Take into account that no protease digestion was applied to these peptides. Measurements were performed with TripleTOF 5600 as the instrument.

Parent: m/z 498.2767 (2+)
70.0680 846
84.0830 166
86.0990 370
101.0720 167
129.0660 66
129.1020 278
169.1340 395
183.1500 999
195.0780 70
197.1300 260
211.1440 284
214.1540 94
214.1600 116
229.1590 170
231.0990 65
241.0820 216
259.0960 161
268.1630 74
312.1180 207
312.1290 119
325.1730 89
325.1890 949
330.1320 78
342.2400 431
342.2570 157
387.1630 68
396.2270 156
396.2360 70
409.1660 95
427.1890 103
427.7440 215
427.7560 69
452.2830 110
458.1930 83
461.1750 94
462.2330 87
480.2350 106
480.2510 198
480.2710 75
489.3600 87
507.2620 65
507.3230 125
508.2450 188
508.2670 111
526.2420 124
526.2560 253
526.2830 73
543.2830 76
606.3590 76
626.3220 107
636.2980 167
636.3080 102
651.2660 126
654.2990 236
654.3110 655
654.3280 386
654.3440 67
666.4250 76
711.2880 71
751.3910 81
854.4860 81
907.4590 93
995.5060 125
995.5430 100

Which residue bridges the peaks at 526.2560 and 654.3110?
They sit 128.0550 apart, and that matches glutamine (Q) (residue mass 128.0586).

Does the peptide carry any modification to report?
No reportable modification.

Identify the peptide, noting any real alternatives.
EEAPVQPIL
Confidence: very high

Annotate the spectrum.
y3 342.24, y6 666.43, b2 259.10, b3 330.13, b4 427.19, b5 526.26, b6 654.31, b2-H2O 241.08, b3-H2O 312.12, b4-H2O 409.17, b5-H2O 508.25, b6-H2O 636.30, a2 231.10, a6 626.32, PVQ internal 325.19, APVQ internal 396.23, imm. P 70.07, imm. L/I 86.10, imm. Q 101.07

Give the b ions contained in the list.
b2, b3, b4, b5 and b6.

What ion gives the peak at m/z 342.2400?
The signal at m/z 342.2400 is annotated y3: the last 3 residues (PIL), charge 1+.